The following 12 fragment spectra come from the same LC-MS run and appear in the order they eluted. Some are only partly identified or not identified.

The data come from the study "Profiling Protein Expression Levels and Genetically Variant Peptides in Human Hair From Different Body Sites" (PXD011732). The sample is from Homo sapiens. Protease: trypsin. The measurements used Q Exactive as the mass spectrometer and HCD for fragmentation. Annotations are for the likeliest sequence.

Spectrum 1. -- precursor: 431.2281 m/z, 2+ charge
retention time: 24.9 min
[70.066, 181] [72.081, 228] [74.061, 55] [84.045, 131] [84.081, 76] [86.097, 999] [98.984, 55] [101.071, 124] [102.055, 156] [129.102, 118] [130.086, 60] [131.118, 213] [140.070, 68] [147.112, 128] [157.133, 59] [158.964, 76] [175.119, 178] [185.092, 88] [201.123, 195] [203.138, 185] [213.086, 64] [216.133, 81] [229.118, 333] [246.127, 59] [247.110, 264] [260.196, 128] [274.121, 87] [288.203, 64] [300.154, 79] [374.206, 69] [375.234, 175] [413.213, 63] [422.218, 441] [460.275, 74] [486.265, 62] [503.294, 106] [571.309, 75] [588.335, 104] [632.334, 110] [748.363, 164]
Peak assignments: 147.11 [y1+]; 260.20 [y2+]; 460.28 [y4+]; 588.34 [y5+]; 748.36 [y6+]; 274.12 [b2+]; 129.10 [y1-H2O+]; 130.09 [y1-NH3+]; 571.31 [y5-NH3+]; 246.13 [a2+]; 422.22 [precursor-H2O++]; 84.05 [Imm-E-H2O]; 84.08 [Imm-K-NH3]; 86.10 [Imm-L/I]; 101.07 [Imm-Q]; 102.06 [Imm-E]
Best candidate: LC(cam)QAELK
How sure: confident
Explained intensity: 49%; Precursor neutral mass: 860.442 Da

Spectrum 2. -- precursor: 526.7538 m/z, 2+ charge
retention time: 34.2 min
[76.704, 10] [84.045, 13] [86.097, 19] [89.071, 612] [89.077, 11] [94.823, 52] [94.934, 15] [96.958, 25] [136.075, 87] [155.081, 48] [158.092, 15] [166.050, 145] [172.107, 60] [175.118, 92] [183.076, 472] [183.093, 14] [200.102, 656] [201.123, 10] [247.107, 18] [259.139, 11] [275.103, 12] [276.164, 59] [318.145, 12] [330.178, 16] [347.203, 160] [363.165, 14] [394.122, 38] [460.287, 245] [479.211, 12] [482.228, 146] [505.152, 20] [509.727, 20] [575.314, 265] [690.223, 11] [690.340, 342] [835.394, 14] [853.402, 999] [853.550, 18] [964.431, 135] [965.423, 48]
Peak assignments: 175.12 [y1+]; 276.16 [y2+]; 347.20 [y3+]; 460.29 [y4+]; 575.31 [y5+]; 690.34 [y6+]; 853.40 [y7+]; 200.10 [b2+]; 363.17 [b3+]; 158.09 [y1-NH3+]; 259.14 [y2-NH3+]; 330.18 [y3-NH3+]; 835.39 [y7-H2O+]; 964.43 [y8-NH3+]; 482.23 [y8-H2O++]; 183.08 [b2-NH3+]; 172.11 [a2+]; 394.12 [internal YDD]; 84.05 [Imm-Q-NH3]; 86.10 [Imm-L/I]; 136.08 [Imm-Y]
Best candidate: AQYDDIATR
How sure: confident
Explained intensity: 78%; Precursor neutral mass: 1051.493 Da

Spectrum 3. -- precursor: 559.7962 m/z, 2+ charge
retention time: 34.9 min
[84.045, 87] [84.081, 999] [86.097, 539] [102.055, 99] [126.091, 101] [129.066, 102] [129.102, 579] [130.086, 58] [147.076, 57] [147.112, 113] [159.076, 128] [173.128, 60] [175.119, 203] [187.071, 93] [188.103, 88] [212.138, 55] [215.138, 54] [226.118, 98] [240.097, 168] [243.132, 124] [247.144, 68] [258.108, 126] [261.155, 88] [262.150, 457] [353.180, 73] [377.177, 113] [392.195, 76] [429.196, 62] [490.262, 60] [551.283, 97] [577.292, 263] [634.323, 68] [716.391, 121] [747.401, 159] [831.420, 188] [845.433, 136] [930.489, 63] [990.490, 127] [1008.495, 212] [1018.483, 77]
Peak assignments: 147.11 [y1+]; 261.16 [y2+]; 392.20 [y3+]; 634.32 [y5+]; 747.40 [y6+]; 990.49 [y8+]; 129.10 [y1-H2O+]; 130.09 [y1-NH3+]; 226.12 [b2-NH3+]; 551.28 [precursor-NH3++]; 84.05 [Imm-E-H2O]; 84.08 [Imm-K-NH3]; 86.10 [Imm-L/I]; 102.06 [Imm-E]
Best candidate: KNEILEMNK
How sure: confident
Explained intensity: 49%; Precursor neutral mass: 1117.578 Da

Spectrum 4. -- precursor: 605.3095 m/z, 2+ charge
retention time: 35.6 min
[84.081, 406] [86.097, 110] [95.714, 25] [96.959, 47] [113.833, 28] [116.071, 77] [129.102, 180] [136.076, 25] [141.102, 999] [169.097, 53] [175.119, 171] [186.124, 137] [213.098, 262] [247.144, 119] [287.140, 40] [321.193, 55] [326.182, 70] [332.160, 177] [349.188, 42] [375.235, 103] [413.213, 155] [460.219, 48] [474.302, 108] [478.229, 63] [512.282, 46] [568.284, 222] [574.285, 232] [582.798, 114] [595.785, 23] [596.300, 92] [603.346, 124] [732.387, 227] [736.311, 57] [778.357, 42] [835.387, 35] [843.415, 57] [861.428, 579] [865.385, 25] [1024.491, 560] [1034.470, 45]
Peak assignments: 175.12 [y1+]; 375.24 [y3+]; 474.30 [y4+]; 603.35 [y5+]; 835.39 [b6+]; 596.30 [precursor-H2O++]; 86.10 [Imm-L/I]
Best candidate: HWPWEVSLR
How sure: fairly confident
Explained intensity: 12%; Precursor neutral mass: 1208.604 Da

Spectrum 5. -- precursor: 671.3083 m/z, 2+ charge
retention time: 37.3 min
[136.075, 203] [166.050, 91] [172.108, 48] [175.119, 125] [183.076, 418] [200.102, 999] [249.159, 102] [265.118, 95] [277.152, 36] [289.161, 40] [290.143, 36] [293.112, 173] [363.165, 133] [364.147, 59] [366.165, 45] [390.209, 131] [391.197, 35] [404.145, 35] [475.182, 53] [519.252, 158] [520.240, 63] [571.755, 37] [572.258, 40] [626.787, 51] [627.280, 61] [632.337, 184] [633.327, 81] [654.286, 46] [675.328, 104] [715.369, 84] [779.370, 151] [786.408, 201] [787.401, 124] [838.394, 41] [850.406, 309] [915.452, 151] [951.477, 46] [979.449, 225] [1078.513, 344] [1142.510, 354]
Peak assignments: 175.12 [y1+]; 289.16 [y2+]; 390.21 [y3+]; 519.25 [y4+]; 632.34 [y5+]; 779.37 [y6+]; 850.41 [y7+]; 979.45 [y8+]; 1142.51 [y9+]; 571.76 [y9++]; 200.10 [b2+]; 363.17 [b3+]; 715.37 [y6-CH4SO+]; 786.41 [y7-CH4SO+]; 915.45 [y8-CH4SO+]; 1078.51 [y9-CH4SO+]; 626.79 [y10-H2O++]; 627.28 [y10-NH3++]; 183.08 [b2-NH3+]; 475.18 [b4-NH3+]; 172.11 [a2+]; 265.12 [internal YE-CO]; 293.11 [internal YE]; 364.15 [internal YEA]; 136.08 [Imm-Y]; 572.26 [y9++ iso1]
Best candidate: AQYEAM(ox)LETNR
How sure: confident
Explained intensity: 85%; Precursor neutral mass: 1340.602 Da

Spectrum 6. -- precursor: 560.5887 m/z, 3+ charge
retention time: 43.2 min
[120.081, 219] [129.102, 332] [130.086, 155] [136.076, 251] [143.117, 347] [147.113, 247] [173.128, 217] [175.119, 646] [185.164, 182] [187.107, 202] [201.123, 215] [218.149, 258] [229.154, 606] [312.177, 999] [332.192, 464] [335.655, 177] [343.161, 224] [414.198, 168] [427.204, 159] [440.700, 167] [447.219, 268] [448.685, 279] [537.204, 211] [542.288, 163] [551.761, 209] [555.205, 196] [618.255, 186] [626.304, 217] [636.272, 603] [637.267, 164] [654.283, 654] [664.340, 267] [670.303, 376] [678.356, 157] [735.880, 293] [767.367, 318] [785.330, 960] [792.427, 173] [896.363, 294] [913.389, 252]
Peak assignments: 175.12 [y1+]; 312.18 [y2+]; 427.20 [y3+]; 670.30 [y5+]; 335.66 [y5++]; 785.33 [y6+]; 913.39 [y7+]; 654.28 [b7+]; 767.37 [b8+]; 896.36 [y7-NH3+]; 448.69 [y7-NH3++]; 537.20 [b6-H2O+]; 636.27 [b7-H2O+]; 187.11 [internal SV]; 414.20 [internal LQDG]
Best candidate: ESHGGSVLQDGWDHR
How sure: confident
Explained intensity: 50%; Precursor neutral mass: 1678.744 Da

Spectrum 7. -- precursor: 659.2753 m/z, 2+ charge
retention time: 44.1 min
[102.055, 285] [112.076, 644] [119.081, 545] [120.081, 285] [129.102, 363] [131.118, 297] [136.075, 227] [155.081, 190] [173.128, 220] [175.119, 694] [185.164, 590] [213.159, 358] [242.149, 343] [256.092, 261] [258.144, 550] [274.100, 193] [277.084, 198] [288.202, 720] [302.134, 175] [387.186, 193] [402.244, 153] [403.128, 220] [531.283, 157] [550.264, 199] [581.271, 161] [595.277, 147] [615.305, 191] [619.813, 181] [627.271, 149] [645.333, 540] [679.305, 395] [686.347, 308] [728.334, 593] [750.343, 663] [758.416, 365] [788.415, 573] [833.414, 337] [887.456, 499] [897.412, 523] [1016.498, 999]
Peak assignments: 175.12 [y1+]; 288.20 [y2+]; 550.26 [y4+]; 679.31 [y5+]; 750.34 [y6+]; 897.41 [y7+]; 274.10 [b3+]; 615.31 [y5-CH4SO+]; 686.35 [y6-CH4SO+]; 833.41 [y7-CH4SO+]; 256.09 [b3-H2O+]; 403.13 [b4-H2O+]; 627.27 [precursor-CH4SO++]; 102.06 [Imm-E]; 120.08 [Imm-F]
Best candidate: GSEM(ox)FAEM(ox)DLR
How sure: confident
Explained intensity: 37%; Precursor neutral mass: 1316.536 Da

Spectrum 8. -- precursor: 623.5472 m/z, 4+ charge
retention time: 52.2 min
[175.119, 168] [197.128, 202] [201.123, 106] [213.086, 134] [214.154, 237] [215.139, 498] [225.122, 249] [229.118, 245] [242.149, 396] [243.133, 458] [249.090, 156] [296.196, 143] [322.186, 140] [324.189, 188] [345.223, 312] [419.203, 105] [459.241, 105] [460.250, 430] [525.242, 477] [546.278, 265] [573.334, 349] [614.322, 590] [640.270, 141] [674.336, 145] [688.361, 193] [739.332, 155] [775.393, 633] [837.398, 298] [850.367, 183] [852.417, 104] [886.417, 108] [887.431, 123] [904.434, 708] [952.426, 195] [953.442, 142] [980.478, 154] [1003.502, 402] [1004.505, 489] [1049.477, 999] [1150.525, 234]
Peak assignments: 175.12 [y1+]; 322.19 [y2+]; 459.24 [y3+]; 546.28 [y4+]; 674.34 [y5+]; 837.40 [y6+]; 419.20 [y6++]; 952.43 [y7+]; 1049.48 [y8+]; 525.24 [y8++]; 1150.53 [y9+]; 242.15 [b2+]; 980.48 [b9+]; 225.12 [b2-NH3+]; 214.15 [a2+]; 197.13 [internal LT-H2O]; 213.09 [internal PD]; 215.14 [internal LT]; 249.09 [internal TM(ox)]
Best candidate: IQEASHSQVLTM(ox)TPDYQSHFR
How sure: confident
Explained intensity: 45%; Precursor neutral mass: 2490.160 Da

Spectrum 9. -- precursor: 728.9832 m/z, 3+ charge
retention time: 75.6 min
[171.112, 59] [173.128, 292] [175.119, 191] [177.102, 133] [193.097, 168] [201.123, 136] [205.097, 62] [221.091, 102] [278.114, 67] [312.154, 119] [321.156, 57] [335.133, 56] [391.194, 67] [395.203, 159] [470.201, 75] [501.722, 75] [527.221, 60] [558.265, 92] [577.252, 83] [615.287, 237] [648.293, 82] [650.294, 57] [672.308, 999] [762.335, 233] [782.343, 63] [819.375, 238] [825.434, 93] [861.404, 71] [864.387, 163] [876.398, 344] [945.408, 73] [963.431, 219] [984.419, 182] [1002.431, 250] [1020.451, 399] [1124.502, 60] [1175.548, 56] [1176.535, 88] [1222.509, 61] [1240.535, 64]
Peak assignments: 175.12 [y1+]; 395.20 [y3+]; 558.27 [y4+]; 615.29 [y5+]; 672.31 [y6+]; 819.38 [y7+]; 876.40 [y8+]; 963.43 [y9+]; 1020.45 [y10+]; 1240.54 [y12+]; 171.11 [b2+]; 391.19 [b4+]; 782.34 [b9+]; 945.41 [b10+]; 1002.43 [b11+]; 1222.51 [b13+]; 321.16 [y2-NH3+]; 501.72 [y10-H2O++]; 650.29 [b7-H2O+]; 984.42 [b11-H2O+]; 177.10 [internal GF-CO]; 193.10 [internal GY-CO]; 205.10 [internal GF]; 221.09 [internal GY]; 278.11 [internal GYG]; 335.13 [internal GYGG]
Best candidate: LGYGGGYGGYGYGSGFGGYGYR
How sure: confident
Explained intensity: 74%; Precursor neutral mass: 2183.928 Da

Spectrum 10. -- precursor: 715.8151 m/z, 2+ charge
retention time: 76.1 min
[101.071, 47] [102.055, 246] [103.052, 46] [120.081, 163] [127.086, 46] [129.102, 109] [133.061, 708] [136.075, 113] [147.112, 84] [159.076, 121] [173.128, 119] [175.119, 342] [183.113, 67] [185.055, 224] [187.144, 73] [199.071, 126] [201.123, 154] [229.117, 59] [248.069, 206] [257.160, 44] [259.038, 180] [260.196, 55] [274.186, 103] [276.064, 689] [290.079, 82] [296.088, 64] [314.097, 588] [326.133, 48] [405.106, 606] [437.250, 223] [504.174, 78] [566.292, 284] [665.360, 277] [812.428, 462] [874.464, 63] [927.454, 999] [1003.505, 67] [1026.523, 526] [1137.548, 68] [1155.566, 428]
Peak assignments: 175.12 [y1+]; 274.19 [y2+]; 437.25 [y3+]; 566.29 [y4+]; 665.36 [y5+]; 812.43 [y6+]; 927.45 [y7+]; 1026.52 [y8+]; 1155.57 [y9+]; 276.06 [b2+]; 405.11 [b3+]; 504.17 [b4+]; 257.16 [y2-NH3+]; 1137.55 [y9-H2O+]; 248.07 [a2+]; 201.12 [internal EV-CO]; 229.12 [internal EV]; 290.08 [internal C(cam)E]; 102.06 [Imm-E]; 120.08 [Imm-F]; 136.08 [Imm-Y]
Best candidate: DC(cam)EVDFVEYVR
How sure: confident
Explained intensity: 68%; Precursor neutral mass: 1429.616 Da

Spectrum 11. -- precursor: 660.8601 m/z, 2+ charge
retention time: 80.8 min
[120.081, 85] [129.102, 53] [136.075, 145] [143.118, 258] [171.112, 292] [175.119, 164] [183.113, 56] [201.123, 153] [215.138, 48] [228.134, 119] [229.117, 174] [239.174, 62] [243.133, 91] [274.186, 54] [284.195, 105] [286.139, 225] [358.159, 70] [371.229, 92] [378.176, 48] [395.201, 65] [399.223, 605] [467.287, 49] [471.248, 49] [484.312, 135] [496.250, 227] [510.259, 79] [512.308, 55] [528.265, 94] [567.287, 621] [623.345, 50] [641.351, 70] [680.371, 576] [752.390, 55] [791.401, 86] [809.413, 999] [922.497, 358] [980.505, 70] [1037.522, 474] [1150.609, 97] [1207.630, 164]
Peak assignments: nothing assigned
Best candidate: no peptide assigned
Precursor neutral mass: 1319.706 Da

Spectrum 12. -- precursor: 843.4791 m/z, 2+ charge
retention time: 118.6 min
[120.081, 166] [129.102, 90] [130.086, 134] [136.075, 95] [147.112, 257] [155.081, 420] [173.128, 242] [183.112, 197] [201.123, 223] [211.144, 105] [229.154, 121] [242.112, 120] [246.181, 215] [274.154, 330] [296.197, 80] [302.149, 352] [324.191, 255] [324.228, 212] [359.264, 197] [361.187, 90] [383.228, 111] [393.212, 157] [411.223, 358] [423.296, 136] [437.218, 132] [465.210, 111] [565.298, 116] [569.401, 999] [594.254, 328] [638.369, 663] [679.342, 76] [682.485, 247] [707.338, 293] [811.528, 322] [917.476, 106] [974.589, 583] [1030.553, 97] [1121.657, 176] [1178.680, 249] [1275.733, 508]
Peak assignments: 147.11 [y1+]; 246.18 [y2+]; 359.26 [y3+]; 569.40 [y5+]; 682.49 [y6+]; 811.53 [y7+]; 974.59 [y8+]; 1121.66 [y9+]; 1178.68 [y10+]; 1275.73 [y11+]; 638.37 [y11++]; 324.19 [b3+]; 411.22 [b4+]; 565.30 [b6+]; 129.10 [y1-H2O+]; 130.09 [y1-NH3+]; 229.15 [y2-NH3+]; 393.21 [b4-H2O+]; 183.11 [a2+]; 296.20 [a3+]; 383.23 [a4+]; 155.08 [internal PG]; 173.13 [internal LS-CO]; 201.12 [internal LS]; 211.14 [internal IP]; 242.11 [internal SPG]; 302.15 [internal PGF]; 324.23 [internal IPI]; 423.30 [internal PILV]; 465.21 [internal PGFY]; 594.25 [internal PGFYE]; 707.34 [internal PGFYEI]; 120.08 [Imm-F]; 136.08 [Imm-Y]
Best candidate: (pyro)-QVLSPGFYEIPILVK
How sure: confident
Explained intensity: 91%; Precursor neutral mass: 1684.944 Da